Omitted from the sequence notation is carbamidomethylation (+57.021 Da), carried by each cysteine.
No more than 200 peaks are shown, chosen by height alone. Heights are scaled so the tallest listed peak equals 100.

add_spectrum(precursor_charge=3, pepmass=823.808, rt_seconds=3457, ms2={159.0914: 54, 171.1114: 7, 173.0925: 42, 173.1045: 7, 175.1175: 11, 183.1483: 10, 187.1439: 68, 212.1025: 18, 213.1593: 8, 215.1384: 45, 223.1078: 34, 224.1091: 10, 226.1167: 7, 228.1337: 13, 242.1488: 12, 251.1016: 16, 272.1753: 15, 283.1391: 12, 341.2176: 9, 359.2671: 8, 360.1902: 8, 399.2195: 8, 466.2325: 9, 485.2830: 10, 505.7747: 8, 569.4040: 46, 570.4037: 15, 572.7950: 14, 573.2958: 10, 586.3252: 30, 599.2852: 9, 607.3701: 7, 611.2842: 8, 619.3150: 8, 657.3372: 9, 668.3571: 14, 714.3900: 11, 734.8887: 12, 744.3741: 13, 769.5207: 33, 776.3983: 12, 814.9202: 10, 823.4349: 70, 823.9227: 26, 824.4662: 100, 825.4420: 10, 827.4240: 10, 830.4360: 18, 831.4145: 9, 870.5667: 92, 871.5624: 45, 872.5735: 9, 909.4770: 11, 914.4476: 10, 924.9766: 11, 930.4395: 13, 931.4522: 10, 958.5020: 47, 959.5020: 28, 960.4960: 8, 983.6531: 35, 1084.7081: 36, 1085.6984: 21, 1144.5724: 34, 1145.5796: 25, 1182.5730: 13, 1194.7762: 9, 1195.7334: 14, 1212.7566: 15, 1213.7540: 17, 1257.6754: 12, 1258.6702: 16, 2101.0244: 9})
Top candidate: TLSWKDVQWLQTITSLPILVK (0.99)
Explained intensity: 52%
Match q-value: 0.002
Neutral mass: 2468.402 Da
Stretches of unproven order: T1-L2, S3-V7, S15-L16, P17-I18, L19-K21
Interpreted peaks: immonium W (159.0914); a_2 (187.1439); int. LV (213.1593); b_2 (215.1384); int. VQ (228.1337); int. LQ (242.1488); y_3 (359.2671); y_5 (569.4040); y_5 iso1 (570.4037); b_9^2+ (572.7950); b_9^2+ iso1 (573.2958); b_12-18^2+ (734.8887); y_7 (769.5207); b_7 (830.4360); y_8 (870.5667); y_8 iso1 (871.5624); y_8 iso2 (872.5735); b_8 (958.5020); b_8 iso1 (959.5020); y_9 (983.6531); y_10 (1084.7081); b_9 (1144.5724); b_9 iso1 (1145.5796); y_11-17 (1195.7334); y_11 (1212.7566); y_11 iso1 (1213.7540); b_10 (1257.6754); b_10 iso1 (1258.6702)

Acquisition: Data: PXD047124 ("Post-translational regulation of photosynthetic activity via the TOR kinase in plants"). The sample is from Nicotiana benthamiana. The sample was digested using trypsin. Peptides were fragmented with HCD and the spectra were recorded on Q Exactive.